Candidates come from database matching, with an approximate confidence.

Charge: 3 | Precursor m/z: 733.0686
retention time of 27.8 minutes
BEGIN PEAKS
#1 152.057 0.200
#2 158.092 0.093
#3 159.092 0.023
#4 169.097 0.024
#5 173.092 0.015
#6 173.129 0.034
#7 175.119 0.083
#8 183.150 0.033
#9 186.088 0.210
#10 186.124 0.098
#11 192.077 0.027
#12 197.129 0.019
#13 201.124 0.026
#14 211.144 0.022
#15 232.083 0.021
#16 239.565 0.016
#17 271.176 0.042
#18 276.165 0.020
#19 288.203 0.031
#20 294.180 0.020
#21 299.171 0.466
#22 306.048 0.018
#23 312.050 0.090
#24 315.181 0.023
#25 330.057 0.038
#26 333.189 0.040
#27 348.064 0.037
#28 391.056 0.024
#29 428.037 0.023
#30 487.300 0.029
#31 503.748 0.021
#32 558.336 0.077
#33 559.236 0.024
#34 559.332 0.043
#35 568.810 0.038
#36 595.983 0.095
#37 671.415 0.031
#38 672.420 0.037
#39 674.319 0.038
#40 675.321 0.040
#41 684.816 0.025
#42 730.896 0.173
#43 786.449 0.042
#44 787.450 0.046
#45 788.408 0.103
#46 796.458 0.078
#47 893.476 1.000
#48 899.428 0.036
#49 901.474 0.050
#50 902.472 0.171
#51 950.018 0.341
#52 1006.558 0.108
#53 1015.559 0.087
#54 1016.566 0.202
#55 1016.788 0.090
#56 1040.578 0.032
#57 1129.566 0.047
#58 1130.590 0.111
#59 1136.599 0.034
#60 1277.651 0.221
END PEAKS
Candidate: NAILPIDAAIQSNLRETTTR, 90%
Calculated mass: 2196.1862 Da | Explained intensity: 51% | Backbone bonds with an ion: 7 of 19 | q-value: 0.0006 | Measured neutral mass: 2196.184 Da
What each peak is: {"175.119": "y1", "276.165": "y2", "730.896": "y13^2", "788.408": "y14^2", "893.476": "y16^2", "950.018": "y17^2", "1006.558": "y18^2", "186.088": "b2", "299.171": "b3", "158.092": "a2", "271.176": "a3", "183.150": "LP-CO internal", "211.144": "LP internal"}

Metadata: The sample is from Caulobacter vibrioides NA1000. Conditions of this sample: strain: NA1000; material: cells; genotype: wild type; time: exponential phase; medium: PYE; extract: SCX fraction, IMAC phosphopeptide enrichment. Cleaved with trypsin. The peptide ions were fragmented by HCD; the mass spectrometer was Q Exactive.